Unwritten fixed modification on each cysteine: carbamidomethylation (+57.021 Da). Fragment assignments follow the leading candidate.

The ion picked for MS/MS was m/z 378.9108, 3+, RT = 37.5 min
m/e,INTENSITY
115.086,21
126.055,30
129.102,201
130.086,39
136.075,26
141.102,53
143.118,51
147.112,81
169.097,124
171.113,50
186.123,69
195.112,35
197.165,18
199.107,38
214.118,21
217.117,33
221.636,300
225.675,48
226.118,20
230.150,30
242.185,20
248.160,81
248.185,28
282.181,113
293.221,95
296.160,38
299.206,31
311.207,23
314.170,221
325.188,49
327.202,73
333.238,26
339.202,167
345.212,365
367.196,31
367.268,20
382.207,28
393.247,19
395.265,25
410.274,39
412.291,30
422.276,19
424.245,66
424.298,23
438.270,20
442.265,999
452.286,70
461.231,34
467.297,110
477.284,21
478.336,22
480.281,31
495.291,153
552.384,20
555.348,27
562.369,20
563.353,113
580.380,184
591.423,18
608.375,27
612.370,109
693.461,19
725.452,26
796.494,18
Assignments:
147.11,y1
248.16,y2
345.21,y3
442.27,y4
221.64,y4^2
555.35,y5
612.37,y6
725.45,y7
796.49,y8
242.19,b2
410.27,b4
580.38,b6
693.46,b7
129.10,y1-H2O
130.09,y1-NH3
230.15,y2-H2O
327.20,y3-H2O
438.27,y9-H2O^2
393.25,b4-NH3
562.37,b6-H2O
563.35,b6-NH3
282.18,b6-NH3^2
552.38,a6
141.10,PA-CO internal
143.12,LG-CO internal
169.10,PA internal
171.11,LG internal
195.11,PP internal
199.11,PT internal
296.16,PPT internal
339.20,PALG internal
452.29,PALGL internal
Best candidate: LKPALGLPPTK (high, 99%)
Modifications: none | Chemical formula: C54H95N13O13 | Monoisotopic mass: 1133.7172 Da | Matched intensity: 71% | Bond coverage: 9 of 10 | Protein: Amelotin (AMTN, Q6UX39) | Location: 20-30 | Protein's organism: Homo sapiens | Neutral mass: 1133.711 Da | Stretches of unproven order: L1-K2

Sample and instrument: The sample was taken from Homo sapiens. Ions fragmented via HCD.